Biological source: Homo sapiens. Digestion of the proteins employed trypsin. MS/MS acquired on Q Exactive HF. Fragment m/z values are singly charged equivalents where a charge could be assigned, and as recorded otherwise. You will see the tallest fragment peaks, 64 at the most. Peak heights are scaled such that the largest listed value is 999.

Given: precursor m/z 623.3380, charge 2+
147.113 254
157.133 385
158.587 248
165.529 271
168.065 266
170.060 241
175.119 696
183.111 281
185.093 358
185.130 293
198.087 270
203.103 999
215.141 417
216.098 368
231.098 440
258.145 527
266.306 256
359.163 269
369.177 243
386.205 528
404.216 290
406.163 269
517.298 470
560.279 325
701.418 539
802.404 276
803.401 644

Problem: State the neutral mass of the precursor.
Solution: First m/z − 1.00728, then × 2: 1244.661 Da.

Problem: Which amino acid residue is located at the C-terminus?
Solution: Residue: lysine (K).

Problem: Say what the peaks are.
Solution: 147.113: y1 +K; 404.216: y3 +EQ; 517.298: y4 +L; 701.418: y6 +AL; 231.098: b2 +TE; 258.145: y2-NH3; 386.205: y3-H2O; 203.103: a2; 157.133: internal-AL-CO; 185.130: internal-AL; 198.087: internal-QS-H2O; 216.098: internal-QS

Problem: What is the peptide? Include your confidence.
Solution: TEQSVALLEQK
Chance of being right: 0.99
Could also be: none in contention

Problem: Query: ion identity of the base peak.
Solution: m/z 203.103: a2, the first 2 residues (TE), charge 1+, minus CO.

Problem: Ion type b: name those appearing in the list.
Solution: b2.